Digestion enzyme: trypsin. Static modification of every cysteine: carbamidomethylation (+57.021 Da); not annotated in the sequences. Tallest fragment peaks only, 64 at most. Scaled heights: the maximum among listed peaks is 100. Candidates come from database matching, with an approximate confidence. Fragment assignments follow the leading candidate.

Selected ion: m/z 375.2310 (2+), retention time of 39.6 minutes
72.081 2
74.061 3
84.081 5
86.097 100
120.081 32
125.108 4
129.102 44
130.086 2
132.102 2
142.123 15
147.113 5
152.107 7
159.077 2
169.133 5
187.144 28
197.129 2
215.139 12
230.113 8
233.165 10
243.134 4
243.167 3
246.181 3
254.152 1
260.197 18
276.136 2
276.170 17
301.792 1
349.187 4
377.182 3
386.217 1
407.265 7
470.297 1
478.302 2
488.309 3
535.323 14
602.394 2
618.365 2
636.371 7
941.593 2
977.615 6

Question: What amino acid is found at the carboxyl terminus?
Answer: L/I = leucine or isoleucine.

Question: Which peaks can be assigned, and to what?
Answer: 74.061 imm(T) | 84.081 imm(K-NH3) | 86.097 imm(L/I) | 120.081 imm(F) | 132.102 y1 | 159.077 int(TG) | 187.144 a2 | 197.129 b2-H2O | 215.139 b2 | 230.113 int(TGA) | 243.167 y2-NH3 | 254.152 b3-H2O | 260.197 y2 | 276.136 int(GAF) | 276.170 int(FK) | 377.182 int(TGAF) | 407.265 y3 | 478.302 y4 | 535.323 y5 | 618.365 b6 | 636.371 y6

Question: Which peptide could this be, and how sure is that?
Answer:
1. LTGAFKL, probability 0.99

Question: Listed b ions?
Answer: b2 and b6.

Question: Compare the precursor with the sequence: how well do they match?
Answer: Theory gives m/z 375.2314; the error is then -1.2 ppm.

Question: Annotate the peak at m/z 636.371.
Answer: m/z 636.371 is identified as y6, representing the last 6 residues (TGAFKL), charge 1+.